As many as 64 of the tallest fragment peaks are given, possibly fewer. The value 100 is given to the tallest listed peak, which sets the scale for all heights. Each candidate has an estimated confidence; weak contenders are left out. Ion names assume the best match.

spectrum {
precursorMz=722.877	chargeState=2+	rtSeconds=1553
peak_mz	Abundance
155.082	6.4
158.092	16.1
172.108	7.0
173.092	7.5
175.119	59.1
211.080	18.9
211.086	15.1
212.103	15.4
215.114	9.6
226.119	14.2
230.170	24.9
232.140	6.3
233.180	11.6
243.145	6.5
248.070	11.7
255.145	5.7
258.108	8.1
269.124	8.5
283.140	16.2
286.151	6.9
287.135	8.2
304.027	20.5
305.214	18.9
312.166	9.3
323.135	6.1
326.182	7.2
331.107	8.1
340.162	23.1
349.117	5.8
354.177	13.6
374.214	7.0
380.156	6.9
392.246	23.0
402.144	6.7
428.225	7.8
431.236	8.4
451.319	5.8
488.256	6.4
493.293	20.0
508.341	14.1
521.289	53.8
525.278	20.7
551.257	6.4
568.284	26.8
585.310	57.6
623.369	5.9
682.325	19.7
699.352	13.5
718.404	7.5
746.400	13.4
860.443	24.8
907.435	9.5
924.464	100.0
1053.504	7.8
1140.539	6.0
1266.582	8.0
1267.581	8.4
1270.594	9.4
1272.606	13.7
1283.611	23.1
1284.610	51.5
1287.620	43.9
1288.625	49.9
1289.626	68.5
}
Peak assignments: PG internal at 155.08; y1-17 at 158.09; y1 at 175.12; NP internal at 212.10; y2-17 at 215.11; PQ internal at 226.12; y2 at 232.14; NPG internal at 269.12; PGGA internal at 283.14; y3-17 at 286.15; cleaved tag at 305.21; PQN internal at 340.16; PGGAA internal at 354.18; y4 at 374.21; b1 at 392.25; y5 at 431.24; y6 at 488.26; a2 at 493.29; b2 at 521.29; PQNPGG internal at 551.26; y7-17 at 568.28; y7 at 585.31; y8-17 at 682.33; y8 at 699.35; a4 at 718.40; b4 at 746.40; b5 at 860.44; y10-17 at 907.44; y10 at 924.46; y11 at 1053.50
Best candidate: [+304.2071]-SEPQNPGGAAGR (0.99)
Modifications: a TMTpro tag on the N-terminus
Formula: C53[13C]7H98N18[15N]2O21
Matched intensity: 54%
Residues the ladder does not order: P3-Q4

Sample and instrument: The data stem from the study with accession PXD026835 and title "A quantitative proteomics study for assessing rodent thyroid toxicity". Source species: Rattus norvegicus. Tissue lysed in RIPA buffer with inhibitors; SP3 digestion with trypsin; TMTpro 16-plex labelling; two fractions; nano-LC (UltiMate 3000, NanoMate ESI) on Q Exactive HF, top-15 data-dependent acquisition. Sample details: strain: Wistar (RjHan:WI), male; material: liver; fraction: 2. Proteins were digested with trypsin. Peptides were fragmented with HCD and the spectra were recorded on Q Exactive HF.